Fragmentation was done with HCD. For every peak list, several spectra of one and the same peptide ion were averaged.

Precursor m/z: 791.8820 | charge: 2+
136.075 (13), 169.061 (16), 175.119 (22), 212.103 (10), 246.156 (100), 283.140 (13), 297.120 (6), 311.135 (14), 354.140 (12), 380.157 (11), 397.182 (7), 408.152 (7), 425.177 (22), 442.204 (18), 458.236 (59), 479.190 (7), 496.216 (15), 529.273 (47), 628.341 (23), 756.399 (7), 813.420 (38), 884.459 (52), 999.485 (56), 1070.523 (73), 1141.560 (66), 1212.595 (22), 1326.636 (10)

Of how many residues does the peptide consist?
17 amino acid residues.

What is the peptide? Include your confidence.
GQANAAADAGQVAPDAR
How sure: very high

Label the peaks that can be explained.
175.12 y1; 246.16 y2; 458.24 y4; 529.27 y5; 628.34 y6; 756.40 y7; 813.42 y8; 884.46 y9; 999.49 y10; 1070.52 y11; 1141.56 y12; 1212.60 y13; 1326.64 y14; 442.20 b5; 169.06 b2-NH3; 354.14 b4-NH3; 425.18 b5-NH3; 496.22 b6-NH3

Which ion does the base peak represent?
The annotation at m/z 246.156 is y2, which stands for the last 2 residues (AR), charge 1+.

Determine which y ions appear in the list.
y1, y2, y4, y5, y6, y7, y8, y9, y10, y11, y12, y13 and y14.